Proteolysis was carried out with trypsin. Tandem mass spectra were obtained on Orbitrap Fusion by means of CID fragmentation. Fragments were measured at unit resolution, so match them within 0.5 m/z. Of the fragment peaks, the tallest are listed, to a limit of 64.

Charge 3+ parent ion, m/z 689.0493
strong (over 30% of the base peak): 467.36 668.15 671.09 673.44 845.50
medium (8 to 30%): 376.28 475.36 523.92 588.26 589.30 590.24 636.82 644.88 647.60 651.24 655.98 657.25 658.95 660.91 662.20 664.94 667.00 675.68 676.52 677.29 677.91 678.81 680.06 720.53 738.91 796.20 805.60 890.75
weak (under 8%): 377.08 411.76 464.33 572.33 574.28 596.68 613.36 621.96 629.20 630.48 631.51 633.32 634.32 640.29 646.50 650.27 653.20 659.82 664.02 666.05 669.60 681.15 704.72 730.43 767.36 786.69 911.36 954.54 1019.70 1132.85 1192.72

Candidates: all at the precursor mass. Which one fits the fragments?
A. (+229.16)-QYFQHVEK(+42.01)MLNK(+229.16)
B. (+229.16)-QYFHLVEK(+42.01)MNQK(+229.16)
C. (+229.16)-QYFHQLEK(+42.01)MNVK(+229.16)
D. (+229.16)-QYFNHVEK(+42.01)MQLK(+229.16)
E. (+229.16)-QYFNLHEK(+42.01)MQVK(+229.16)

C, which is (+229.16)-QYFHQLEK(+42.01)MNVK(+229.16).

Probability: 0.99
Assignments: 673.44 b8 2+; 668.15 b3; 845.50 b11 2+; 467.36 b5 2+; 589.30 y3; 720.53 y4; 796.20 b10 2+; 738.91 b9 2+; 588.26 b7 2+; 376.28 y1; 890.75 y5; 523.92 b6 2+; 805.60 b4; 475.36 y2; 590.24 y3 13C; 640.29 a3; 1019.70 y6; 1132.85 y7; 650.27 b3-H2O; 572.33 y3-NH3